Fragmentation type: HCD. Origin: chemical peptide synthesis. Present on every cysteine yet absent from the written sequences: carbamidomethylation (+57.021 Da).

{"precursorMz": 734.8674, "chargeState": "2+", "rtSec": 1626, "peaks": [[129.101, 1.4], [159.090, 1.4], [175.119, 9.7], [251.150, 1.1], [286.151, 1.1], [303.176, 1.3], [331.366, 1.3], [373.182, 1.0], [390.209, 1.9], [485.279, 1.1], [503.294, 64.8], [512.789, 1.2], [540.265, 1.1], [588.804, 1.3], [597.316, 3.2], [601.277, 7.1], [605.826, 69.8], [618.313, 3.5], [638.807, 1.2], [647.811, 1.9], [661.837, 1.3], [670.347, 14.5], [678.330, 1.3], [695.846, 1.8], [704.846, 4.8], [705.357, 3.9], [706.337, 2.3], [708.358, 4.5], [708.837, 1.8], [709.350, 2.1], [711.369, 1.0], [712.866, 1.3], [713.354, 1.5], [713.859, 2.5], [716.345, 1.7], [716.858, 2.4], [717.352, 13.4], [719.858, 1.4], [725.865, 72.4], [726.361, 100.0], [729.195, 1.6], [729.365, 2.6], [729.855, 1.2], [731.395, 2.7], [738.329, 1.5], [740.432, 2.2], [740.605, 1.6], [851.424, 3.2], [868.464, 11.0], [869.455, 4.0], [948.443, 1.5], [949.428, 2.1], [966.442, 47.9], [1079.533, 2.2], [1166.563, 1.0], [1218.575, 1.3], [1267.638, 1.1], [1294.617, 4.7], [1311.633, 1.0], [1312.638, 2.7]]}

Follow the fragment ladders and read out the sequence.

Precursor m/z = 734.8674, charge = 2+, neutral mass = 1467.720 Da.

y series, reading in from the C-terminus, initial value water plus a proton (19.018):
y1 175.119: +156.101 = R
y2 303.176: +128.057 = Q
y3 390.209: +87.033 = S
y4 503.294: +113.085 = L/I
y5 618.313: +115.019 = D
y6 731.395: +113.082 = L/I
y7 868.464: +137.069 = H
The last y ion falls 600.26 short of MH+, which corresponds to a gap (residues unknown)

b ions in order from the N-terminus, measured from a proton (1.007):
b ion 601.277: +600.270 = a gap (residues unknown)
b ion 738.329: +137.052 = H
b ion 851.424: +113.095 = L/I
b ion 966.442: +115.018 = D
b ion 1079.533: +113.091 = L/I
b ion 1166.563: +87.030 = S
b ion 1294.617: +128.054 = Q
Subtracting water and the last b ion from MH+: 156.10 = R

That gives <gap 600.270>HLDLSQR; these steps do not settle the rest. L = Leu or Ile.

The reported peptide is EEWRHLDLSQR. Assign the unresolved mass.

600.270: EEWR, 600.266 by calculation
The peptide's calculated mass is 1467.722 Da.

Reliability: 99%
Labelled peaks:
prec-NH3++ 726.36
prec-H2O++ 725.87
y9++ 605.83
y4 503.29
b7 966.44
y10++ 670.35
y7 868.46
y1 175.12
b4 601.28
b10 1294.62
y5 618.31
b6 851.42
y9-NH3++ 597.32
y6 731.40
b8 1079.53
b7-NH3 949.43
b10++ 647.81
y3 390.21
b7-H2O 948.44
b5 738.33
Imm-W 159.09
y2 303.18
y10-NH3++ 661.84
b10-H2O++ 638.81
y8++ 512.79
internal-HL 251.15
b8++ 540.27
y4-H2O 485.28
y2-NH3 286.15
y3-NH3 373.18
b9 1166.56